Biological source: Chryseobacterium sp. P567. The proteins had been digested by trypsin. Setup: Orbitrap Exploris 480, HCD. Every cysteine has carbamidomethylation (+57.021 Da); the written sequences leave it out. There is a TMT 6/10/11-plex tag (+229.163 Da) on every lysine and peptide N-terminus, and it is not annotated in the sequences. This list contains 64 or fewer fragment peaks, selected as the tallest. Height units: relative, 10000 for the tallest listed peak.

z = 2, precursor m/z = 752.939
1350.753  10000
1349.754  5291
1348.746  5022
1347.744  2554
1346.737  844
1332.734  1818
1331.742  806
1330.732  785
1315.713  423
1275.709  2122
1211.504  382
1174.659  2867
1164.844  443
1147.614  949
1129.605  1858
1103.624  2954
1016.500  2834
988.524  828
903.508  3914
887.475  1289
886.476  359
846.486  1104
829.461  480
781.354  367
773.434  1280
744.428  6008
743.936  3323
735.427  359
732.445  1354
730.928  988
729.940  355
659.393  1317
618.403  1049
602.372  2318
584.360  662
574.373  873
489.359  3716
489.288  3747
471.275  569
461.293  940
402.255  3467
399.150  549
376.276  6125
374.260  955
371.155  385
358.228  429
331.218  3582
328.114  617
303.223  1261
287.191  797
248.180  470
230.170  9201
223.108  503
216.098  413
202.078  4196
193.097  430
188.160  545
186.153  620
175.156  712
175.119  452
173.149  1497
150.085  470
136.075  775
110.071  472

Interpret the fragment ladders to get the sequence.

The 2+ precursor at m/z 752.939 corresponds to a neutral mass of 1503.863 Da.

From the C-terminus, the y series, with water plus one proton (19.018) as its origin:
y1 376.276: +357.258 = K(+229.16)
y2 489.359: +113.083 = L/I
y3 618.403: +129.044 = E
y4 732.445: +114.042 = N
y5 846.486: +114.041 = N
y6 903.508: +57.022 = G
y8 1103.624: +200.116 = a gap that fits L/I + S, or T + V (order open)
y9 1174.659: +71.035 = A
Last y ion to whole peptide (MH+): 330.21 = T with the terminal +229.16

The b series goes from the N-terminus, and its starting value is a proton (1.007):
b1 331.218: +330.211 = T with the terminal +229.16
b2 402.255: +71.037 = A
b3 489.288: +87.033 = S
b4 602.372: +113.084 = L/I
b5 659.393: +57.021 = G
b6 773.434: +114.041 = N
b7 887.475: +114.041 = N
b9 1129.605: +242.130 = a gap that fits E + L/I (order open)
Last b -> MH+ - H2O (whole peptide): 357.26 = K(+229.16)

Answer: the peptide is TASLGNNELK, with calculated mass 1503.866 Da. The masses do not tell L from I, so that choice is not read from the ladders.

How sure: very strong
Matched peaks:
- cleaved tag, 230.170
- a1, 303.223
- b1, 331.218
- a2, 374.260
- y1, 376.276
- b2, 402.255
- a3, 461.293
- b3-H2O, 471.275
- b3, 489.288
- y2, 489.359
- a4, 574.373
- b4-H2O, 584.360
- b4, 602.372
- y3, 618.403
- b5, 659.393
- y4, 732.445
- p-H2O++, 743.936
- p-NH3++, 744.428
- b6, 773.434
- y5-NH3, 829.461
- y5, 846.486
- y6-NH3, 886.476
- b7, 887.475
- y6, 903.508
- y8, 1103.624
- b9, 1129.605
- y9, 1174.659